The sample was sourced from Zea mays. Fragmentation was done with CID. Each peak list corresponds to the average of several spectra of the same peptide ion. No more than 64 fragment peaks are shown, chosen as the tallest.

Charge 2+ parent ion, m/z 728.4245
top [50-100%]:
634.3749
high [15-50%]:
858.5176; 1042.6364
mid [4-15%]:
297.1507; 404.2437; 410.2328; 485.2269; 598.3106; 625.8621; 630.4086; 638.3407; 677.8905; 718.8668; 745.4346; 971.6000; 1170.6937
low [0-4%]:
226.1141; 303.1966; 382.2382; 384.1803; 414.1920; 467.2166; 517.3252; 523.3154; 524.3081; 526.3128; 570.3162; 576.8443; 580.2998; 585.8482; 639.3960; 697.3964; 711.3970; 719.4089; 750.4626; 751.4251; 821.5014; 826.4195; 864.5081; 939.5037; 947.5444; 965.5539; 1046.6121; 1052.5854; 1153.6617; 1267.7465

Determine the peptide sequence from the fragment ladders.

The precursor m/z of 728.4245 at charge 2+ translates to a neutral mass of 1454.834 Da.

With water plus a proton (19.018) as the starting point, the y ladder from the C-terminus reads:
y? 303.1966: +284.1788 = a gap that fits K + R, or Q + R (order open)
y? 404.2437: +101.0471 = T
y? 517.3252: +113.0815 = L/I
y? 630.4086: +113.0834 = L/I
y? 745.4346: +115.0260 = D
y? 858.5176: +113.0830 = L/I
y? 971.6000: +113.0824 = L/I
y? 1042.6364: +71.0364 = A
y? 1170.6937: +128.0573 = Q
y? 1267.7465: +97.0528 = P
Step from the final y ion to the whole peptide (MH+): 188.10 = a gap that fits S + T (order open)

The b ladder begins at 1.007 (a proton) and is read from the N-terminus:
b? 414.1920: +413.1847 = a gap (residues unknown)
b? 485.2269: +71.0349 = A
b? 598.3106: +113.0837 = L/I
b? 711.3970: +113.0864 = L/I
b? 826.4195: +115.0225 = D
b? 939.5037: +113.0842 = L/I
b? 1052.5854: +113.0817 = L/I

So far the sequence reads [gap 188.10]PQALLDLLT[gap 284.1788], with masses in place of the unread parts. L stands for leucine or isoleucine, which have the same mass.

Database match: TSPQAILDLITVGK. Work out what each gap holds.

- TS: calculated 188.080, observed 188.10
- VGK: calculated 284.185, observed 284.1788
The whole peptide comes to 1454.834 Da, against 1454.834 measured.

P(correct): 0.99
Explained peaks: int(PQ) 226.11, int(PQA) 297.15, y3 303.20, int(SPQA) 384.18, y4 404.24, int(PQAI) 410.23, b4 414.19, b5-H2O 467.22, b5 485.23, y5 517.33, int(PQAIL) 523.32, a6 570.32, y11-H2O++ 576.84, b6-H2O 580.30, y11++ 585.85, b6 598.31, y12-NH3++ 625.86, y6 630.41, y12++ 634.37, int(PQAILD) 638.34, y13++ 677.89, b7 711.40, precursor-H2O++ 719.41, y7 745.43, b8 826.42, y8 858.52, b9 939.50, y9 971.60, y10 1042.64, b10 1052.59, y11 1170.69, y12 1267.75